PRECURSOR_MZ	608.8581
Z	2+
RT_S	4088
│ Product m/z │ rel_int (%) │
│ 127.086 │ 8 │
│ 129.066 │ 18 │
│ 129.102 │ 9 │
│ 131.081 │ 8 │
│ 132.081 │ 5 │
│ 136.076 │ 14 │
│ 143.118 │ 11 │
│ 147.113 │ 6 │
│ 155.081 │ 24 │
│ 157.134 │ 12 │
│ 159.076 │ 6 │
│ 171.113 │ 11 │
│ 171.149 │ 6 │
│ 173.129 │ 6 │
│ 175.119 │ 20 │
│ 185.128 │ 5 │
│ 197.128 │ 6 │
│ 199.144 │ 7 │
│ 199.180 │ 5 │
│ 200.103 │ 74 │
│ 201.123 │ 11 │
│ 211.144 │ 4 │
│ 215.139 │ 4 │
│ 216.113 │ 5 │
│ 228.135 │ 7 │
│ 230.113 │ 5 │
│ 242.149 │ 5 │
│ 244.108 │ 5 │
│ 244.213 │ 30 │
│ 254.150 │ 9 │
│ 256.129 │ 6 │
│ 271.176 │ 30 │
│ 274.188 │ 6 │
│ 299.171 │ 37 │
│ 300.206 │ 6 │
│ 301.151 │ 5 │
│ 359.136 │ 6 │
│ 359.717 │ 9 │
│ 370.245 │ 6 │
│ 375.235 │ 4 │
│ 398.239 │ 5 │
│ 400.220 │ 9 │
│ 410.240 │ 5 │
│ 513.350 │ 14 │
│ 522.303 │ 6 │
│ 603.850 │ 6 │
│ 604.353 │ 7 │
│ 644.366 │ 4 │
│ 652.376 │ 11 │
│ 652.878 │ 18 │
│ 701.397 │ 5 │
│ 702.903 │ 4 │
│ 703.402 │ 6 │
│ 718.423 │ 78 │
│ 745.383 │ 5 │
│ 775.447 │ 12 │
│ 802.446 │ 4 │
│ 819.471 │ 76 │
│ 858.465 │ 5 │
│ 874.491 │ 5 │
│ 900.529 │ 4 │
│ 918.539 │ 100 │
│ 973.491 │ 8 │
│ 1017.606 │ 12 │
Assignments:
m/z 175.119: y1
m/z 375.235: y3
m/z 522.303: y4
m/z 718.423: y6
m/z 359.717: y6^2
m/z 819.471: y7
m/z 410.240: y7^2
m/z 918.539: y8
m/z 1017.606: y9
m/z 129.066: b2
m/z 200.103: b3
m/z 299.171: b4
m/z 398.239: b5
m/z 271.176: y2-17
m/z 701.397: y6-17
m/z 802.446: y7-17
m/z 900.529: y8-18
m/z 370.245: a5
m/z 143.118: int AV-28
m/z 171.113: int AV
m/z 171.149: int VV-28
m/z 173.129: int VT-28
m/z 197.128: int PV
m/z 199.144: int VV
m/z 201.123: int VT
m/z 242.149: int AAV
Shortlist: {"GAAVVTPVFSLR": 0.99}
Modified residues: none
Chemical formula: C56H93N15O15
Precursor error: +3.4 ppm
Share of listed intensity explained: 64%
Backbone bonds with an ion: 8 of 11
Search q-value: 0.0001
Neutral mass: 1215.702 Da

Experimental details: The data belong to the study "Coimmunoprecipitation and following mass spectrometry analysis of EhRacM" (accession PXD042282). The sample material stems from Entamoeba histolytica HM-1:IMSS. Sample details: strain: HM-1:IMSS; material: trophozoites; genotype: empty vector (pEhEx-HA mock); treatment: DSP crosslinking; medium: BIS medium; extract: anti-HA co-immunoprecipitation eluate. Digestion enzyme: trypsin. Instrument used: Orbitrap Fusion Lumos.